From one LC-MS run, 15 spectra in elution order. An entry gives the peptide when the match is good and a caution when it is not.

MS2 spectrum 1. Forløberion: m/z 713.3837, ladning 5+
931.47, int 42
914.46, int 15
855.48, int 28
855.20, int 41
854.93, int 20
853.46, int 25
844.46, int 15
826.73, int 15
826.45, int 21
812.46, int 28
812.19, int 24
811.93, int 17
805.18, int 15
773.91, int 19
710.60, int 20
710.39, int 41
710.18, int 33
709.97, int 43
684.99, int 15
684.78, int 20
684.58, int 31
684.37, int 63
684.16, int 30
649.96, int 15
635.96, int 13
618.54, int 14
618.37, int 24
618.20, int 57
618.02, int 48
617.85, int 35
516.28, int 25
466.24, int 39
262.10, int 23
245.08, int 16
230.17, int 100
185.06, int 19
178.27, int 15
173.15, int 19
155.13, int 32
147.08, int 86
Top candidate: (+229.16)-AREETDK(+229.16)EEPASK(+229.16)QQK(+229.16)TENGAGDQ, uncertain, 60%; alternatively something else, uncertain, 40%
Explained peaks:
147.08	y1
262.10	y2
931.47	b6
466.24	b6 2+
773.91	b9 2+
516.28	b9 3+
245.08	y2-NH3
914.46	b6-NH3
709.97	precursor-NH3 5+
230.17	tag ion

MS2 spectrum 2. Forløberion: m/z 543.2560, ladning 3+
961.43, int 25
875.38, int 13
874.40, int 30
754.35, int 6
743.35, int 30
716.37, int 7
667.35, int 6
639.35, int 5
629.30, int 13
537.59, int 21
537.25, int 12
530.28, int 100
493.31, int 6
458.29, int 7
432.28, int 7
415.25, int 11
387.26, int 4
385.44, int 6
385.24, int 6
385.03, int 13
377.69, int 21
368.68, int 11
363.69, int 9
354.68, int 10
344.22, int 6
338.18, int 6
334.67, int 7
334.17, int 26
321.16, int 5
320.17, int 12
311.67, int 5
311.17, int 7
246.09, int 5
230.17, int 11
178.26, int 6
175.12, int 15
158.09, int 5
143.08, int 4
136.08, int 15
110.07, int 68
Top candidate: (+229.16)-NADHSMNYQYR, secure, 99%
Protein match: Interleukin enhancer-binding factor 3 (ILF3, Q12906)
Protein positions: 884-894
Species: Homo sapiens
Explained peaks:
175.12	y1
629.30	y4
743.35	y5
874.40	y6
961.43	y7
344.22	b1
415.25	b2
530.28	b3
334.17	b4 2+
377.69	b5 2+
158.09	y1-NH3
320.17	y2-H2O
321.16	y2-NH3
368.68	b5-H2O 2+
387.26	a2
537.25	precursor-H2O 3+
537.59	precursor-NH3 3+
246.09	int(MN)
110.07	Imm-H
136.08	Imm-Y
230.17	tag ion

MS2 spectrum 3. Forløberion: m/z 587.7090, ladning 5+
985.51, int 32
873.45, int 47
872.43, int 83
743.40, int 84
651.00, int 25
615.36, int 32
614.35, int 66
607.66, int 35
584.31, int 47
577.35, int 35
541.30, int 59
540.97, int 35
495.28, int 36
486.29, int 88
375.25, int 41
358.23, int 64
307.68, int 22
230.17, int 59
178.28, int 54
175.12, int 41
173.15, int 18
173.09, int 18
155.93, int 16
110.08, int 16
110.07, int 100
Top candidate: (+229.16)-QQQEELEAEHGTGDK(+229.16)PAAPRER, probable, 90%
Protein match: Bystin (BYSL, Q13895)
Protein positions: 64-85
Species: Homo sapiens
Explained peaks:
175.12	y1
577.35	y8 2+
495.28	y12 3+
540.97	y13 3+
607.66	y15 3+
358.23	b1
486.29	b2
614.35	b3
872.43	b5
985.51	b6
584.31	precursor-NH3 5+
110.07	Imm-H
230.17	tag ion
541.30	y13 3+ M+1

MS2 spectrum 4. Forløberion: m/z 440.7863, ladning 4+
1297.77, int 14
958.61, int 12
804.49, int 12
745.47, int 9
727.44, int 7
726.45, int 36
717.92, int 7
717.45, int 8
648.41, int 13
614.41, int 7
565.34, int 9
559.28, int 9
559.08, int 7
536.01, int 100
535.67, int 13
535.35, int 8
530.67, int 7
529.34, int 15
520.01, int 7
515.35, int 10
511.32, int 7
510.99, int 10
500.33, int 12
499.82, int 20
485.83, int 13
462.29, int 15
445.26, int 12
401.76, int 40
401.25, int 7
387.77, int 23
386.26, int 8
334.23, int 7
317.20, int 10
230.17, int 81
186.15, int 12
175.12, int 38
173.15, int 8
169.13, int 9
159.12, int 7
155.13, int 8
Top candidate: (+229.16)-SQK(+229.16)PVMVK(+229.16)R, secure, 99%
Protein match: Large ribosomal subunit protein eL28 (RPL28, P46779)
Protein positions: 120-128
Species: Homo sapiens
Explained peaks:
175.12	y1
958.61	y6
317.20	b1
445.26	b2
401.76	b3 2+
499.82	b5 2+
565.34	b6 2+
529.34	b8 3+
515.35	y2-NH3
230.17	tag ion

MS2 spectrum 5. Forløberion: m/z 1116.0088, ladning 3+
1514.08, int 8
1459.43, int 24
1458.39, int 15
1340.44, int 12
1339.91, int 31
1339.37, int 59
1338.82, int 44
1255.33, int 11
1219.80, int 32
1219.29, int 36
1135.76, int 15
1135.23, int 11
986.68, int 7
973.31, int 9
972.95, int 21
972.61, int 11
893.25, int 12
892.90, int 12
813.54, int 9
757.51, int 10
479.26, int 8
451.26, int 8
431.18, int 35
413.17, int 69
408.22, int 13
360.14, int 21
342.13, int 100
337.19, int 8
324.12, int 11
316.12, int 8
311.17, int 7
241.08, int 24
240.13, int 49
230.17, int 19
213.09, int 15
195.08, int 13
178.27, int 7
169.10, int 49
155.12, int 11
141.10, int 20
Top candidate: (+42.01)-SETAPAAPAAPAPAEK(+229.16)TPVK(+229.16)K(+229.16)K(+229.16)AR, probable, 90%
Protein match: Histone H1.4 (H1-4, P10412)
Protein positions: 2-25
Species: Homo sapiens
Explained peaks:
1514.08	y7
986.68	y9 2+
1135.23	y12 2+
1219.29	y14 2+
1458.39	y20 2+
360.14	b3
431.18	b4
241.08	b2-H2O
342.13	b3-H2O
413.17	b4-H2O
240.13	int(APA)
337.19	int(PAAP)
408.22	int(PAAPA)
479.26	int(PAAPAA)
230.17	tag ion

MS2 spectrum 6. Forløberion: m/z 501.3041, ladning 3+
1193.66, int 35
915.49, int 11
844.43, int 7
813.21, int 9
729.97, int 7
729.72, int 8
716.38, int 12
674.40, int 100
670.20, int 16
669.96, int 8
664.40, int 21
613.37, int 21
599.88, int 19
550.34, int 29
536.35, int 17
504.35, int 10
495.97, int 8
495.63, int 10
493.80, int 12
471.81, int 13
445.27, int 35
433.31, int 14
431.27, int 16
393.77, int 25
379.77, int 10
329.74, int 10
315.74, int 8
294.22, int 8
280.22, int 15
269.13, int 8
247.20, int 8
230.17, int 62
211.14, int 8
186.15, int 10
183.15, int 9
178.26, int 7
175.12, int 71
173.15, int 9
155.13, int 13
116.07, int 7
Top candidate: [+229.1629]-K[+229.1629]AQCPIVER, probable, 90%
Explained peaks:
175.12	y1
613.37	y5
716.38	y6
844.43	y7
294.22	b1 2+
329.74	b2 2+
393.77	b3 2+
445.27	b4 2+
493.80	b5 2+
550.34	b6 2+
599.88	b7 2+
664.40	b8 2+
495.63	precursor-NH3 3+
230.17	tag ion

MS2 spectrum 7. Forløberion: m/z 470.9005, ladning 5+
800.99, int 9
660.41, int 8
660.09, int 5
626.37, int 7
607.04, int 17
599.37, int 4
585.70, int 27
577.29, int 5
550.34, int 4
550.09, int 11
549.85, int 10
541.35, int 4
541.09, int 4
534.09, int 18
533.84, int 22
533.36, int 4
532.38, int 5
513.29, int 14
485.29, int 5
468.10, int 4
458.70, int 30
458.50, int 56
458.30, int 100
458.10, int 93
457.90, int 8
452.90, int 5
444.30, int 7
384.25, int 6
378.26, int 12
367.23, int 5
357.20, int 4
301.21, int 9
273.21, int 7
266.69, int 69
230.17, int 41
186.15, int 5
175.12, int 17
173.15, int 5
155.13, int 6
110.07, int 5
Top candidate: (+229.16)-AM(+15.99)ELLK(+229.16)VSK(+229.16)DK(+229.16)R, probable, 90%
Explained peaks:
175.12	y1
532.38	y2
266.69	y2 2+
301.21	b1
577.29	b3
607.04	b10 3+
384.25	b2-CH4SO
513.29	b3-CH4SO
626.37	b4-CH4SO
273.21	a1
458.10	precursor-CH4SO 5+
230.17	tag ion
458.30	precursor-CH4SO 5+ M+1
458.50	precursor-CH4SO 5+ M+2
458.70	precursor-CH4SO 5+ M+3

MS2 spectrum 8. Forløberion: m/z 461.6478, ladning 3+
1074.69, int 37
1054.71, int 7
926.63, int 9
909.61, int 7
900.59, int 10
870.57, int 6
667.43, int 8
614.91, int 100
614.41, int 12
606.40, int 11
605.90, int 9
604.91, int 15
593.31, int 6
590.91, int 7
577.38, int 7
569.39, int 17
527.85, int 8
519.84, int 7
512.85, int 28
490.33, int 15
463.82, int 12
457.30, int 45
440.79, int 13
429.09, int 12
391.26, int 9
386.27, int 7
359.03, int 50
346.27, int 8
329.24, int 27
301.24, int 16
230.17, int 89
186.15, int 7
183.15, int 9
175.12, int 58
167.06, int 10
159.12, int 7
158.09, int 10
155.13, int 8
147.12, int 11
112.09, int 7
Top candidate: (+229.16)-VQPIK(+229.16)LAR, secure, 99%
Explained peaks:
175.12	y1
926.63	y6
463.82	y6 2+
527.85	y7 2+
329.24	b1
457.30	b2
667.43	b4
512.85	b5 2+
569.39	b6 2+
604.91	b7 2+
158.09	y1-NH3
909.61	y6-NH3
301.24	a1
112.09	Imm-R-NH3
230.17	tag ion

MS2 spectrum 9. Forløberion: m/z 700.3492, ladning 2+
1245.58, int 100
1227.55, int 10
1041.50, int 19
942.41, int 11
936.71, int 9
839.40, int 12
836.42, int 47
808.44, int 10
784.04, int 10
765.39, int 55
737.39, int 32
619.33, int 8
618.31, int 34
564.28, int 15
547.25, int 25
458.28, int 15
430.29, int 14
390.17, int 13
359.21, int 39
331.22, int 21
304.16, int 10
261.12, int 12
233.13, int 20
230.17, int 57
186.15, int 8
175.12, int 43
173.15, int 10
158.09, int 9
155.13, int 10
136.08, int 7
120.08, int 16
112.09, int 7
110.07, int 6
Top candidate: [+229.1629]-EVCGFAPYER, probable, 90%
Explained peaks:
175.12	y1
304.16	y2
564.28	y4
839.40	y7
942.41	y8
359.21	b1
458.28	b2
618.31	b4
765.39	b5
836.42	b6
158.09	y1-NH3
547.25	y4-NH3
331.22	a1
430.29	a2
233.13	int(PY-CO)
261.12	int(PY)
112.09	Imm-R-NH3
120.08	Imm-F
136.08	Imm-Y
230.17	tag ion

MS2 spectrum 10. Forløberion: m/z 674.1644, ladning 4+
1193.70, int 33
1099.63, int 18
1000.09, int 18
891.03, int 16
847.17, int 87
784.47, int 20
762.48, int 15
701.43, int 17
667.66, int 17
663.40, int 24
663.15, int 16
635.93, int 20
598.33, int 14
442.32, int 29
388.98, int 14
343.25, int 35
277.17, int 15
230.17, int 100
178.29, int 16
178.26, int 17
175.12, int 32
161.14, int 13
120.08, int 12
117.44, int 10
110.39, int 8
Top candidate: (+229.16)-LVTTGVLK(+229.16)QTK(+229.16)GVGASGSFR, probable, 90%
Explained peaks:
175.12	y1
891.03	y13 2+
784.47	y19 3+
343.25	b1
442.32	b2
701.43	b5
635.93	b8 2+
762.48	b17 3+
120.08	Imm-F
230.17	tag ion

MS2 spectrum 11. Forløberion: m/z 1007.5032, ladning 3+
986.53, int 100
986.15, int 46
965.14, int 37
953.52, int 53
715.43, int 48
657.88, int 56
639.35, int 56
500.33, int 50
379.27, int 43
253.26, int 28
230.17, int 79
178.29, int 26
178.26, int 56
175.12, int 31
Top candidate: [+229.1629]-GK[+229.1629]LIEAEDNM[+15.9949]NCQM[+15.9949]SNITVTYR, probable, 90%
Explained peaks:
175.12	y1
639.35	y5
379.27	b3 2+
500.33	b5 2+
657.88	b8 2+
230.17	tag ion

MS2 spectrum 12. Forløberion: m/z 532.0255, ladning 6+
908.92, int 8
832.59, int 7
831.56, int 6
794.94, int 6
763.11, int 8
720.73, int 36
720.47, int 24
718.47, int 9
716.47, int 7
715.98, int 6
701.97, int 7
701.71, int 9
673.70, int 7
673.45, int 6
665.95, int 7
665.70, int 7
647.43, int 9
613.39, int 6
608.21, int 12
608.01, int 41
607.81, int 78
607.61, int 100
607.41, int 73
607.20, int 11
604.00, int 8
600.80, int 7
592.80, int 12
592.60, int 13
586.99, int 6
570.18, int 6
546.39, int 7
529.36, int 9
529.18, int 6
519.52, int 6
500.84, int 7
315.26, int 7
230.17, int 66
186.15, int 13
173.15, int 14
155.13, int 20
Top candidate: (+229.16)-IAK(+229.16)LEK(+229.16)AK(+229.16)AK(+229.16)ELATK(+229.16)LG, probable, 90%
Explained peaks:
546.39	y3
647.43	y4
718.47	y5
831.56	y6
529.36	y3-NH3
315.26	a1
230.17	tag ion

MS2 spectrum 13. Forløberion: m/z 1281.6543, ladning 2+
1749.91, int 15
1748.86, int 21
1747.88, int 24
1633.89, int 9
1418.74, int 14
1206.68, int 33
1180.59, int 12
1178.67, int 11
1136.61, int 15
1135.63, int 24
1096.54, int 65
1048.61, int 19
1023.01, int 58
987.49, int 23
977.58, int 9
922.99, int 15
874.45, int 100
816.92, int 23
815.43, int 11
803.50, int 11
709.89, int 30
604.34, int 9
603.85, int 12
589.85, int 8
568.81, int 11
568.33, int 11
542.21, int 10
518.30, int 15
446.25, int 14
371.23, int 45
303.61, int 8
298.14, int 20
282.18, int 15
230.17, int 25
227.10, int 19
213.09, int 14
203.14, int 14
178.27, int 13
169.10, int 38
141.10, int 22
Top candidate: (+229.16)-TDK(+229.16)SSASAPDVDDPEAFPALA, secure, 99%
Explained peaks:
203.14	y2
371.23	y4
518.30	y5
815.43	y8
446.25	b2
803.50	b3
977.58	b5
1048.61	b6
1135.63	b7
1206.68	b8
1418.74	b10
709.89	b10 2+
816.92	b12 2+
1747.88	b13
874.45	b13 2+
987.49	b15 2+
1023.01	b16 2+
1096.54	b17 2+
1180.59	b19 2+
141.10	int(AP-CO)
169.10	int(AP)
213.09	int(PD)
227.10	int(PE)
282.18	int(PAL)
298.14	int(PEA)
542.21	int(PDVDD)
230.17	tag ion

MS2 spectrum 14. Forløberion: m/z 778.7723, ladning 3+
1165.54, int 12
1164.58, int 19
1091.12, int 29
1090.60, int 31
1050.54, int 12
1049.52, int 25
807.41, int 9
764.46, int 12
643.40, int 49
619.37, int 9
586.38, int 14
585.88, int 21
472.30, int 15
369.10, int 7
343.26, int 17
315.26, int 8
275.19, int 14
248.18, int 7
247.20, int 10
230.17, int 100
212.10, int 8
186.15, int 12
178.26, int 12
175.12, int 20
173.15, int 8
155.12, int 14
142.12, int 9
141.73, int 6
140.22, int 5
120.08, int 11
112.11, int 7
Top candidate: (+229.16)-LELK(+229.16)LDDIEEFENIR, probable, 90%
Explained peaks:
175.12	y1
807.41	y6
1049.52	y8
1164.58	y9
343.26	b1
472.30	b2
585.88	b6 2+
643.40	b7 2+
764.46	b9 2+
315.26	a1
120.08	Imm-F
230.17	tag ion

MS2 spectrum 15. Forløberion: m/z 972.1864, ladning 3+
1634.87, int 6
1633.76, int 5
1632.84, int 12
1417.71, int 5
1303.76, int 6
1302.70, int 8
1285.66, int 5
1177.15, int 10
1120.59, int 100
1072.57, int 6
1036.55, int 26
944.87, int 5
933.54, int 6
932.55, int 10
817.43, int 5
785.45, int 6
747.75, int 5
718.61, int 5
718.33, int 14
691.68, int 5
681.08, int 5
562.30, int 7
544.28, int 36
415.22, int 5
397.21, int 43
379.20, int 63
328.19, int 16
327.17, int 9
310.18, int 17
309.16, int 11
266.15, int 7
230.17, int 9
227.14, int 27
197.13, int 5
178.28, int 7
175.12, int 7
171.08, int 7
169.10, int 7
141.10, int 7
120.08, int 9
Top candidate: (+42.01)-ALTSFLPAPTQLSQDQLEAEEK(+229.16)AR, probable, 90%
Protein match: SNW domain-containing protein 1 (SNW1, Q13573)
Protein positions: 2-25
Species: Homo sapiens
Explained peaks:
175.12	y1
932.55	y6
1302.70	y9
1632.84	y12
1036.55	y16 2+
1120.59	y18 2+
1177.15	y19 2+
227.14	b2
328.19	b3
415.22	b4
562.30	b5
1285.66	y21-NH3 2+
310.18	b3-H2O
397.21	b4-H2O
544.28	b5-H2O
141.10	int(PA-CO)
169.10	int(PA)
266.15	int(PAP)
309.16	int(PTQ-H2O)
327.17	int(PTQ)
120.08	Imm-F
230.17	tag ion

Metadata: The study's record names Homo sapiens and Rattus norvegicus. Proteolysis was carried out with Arg-C. Instrument = Orbitrap Fusion Lumos; fragmentation = HCD.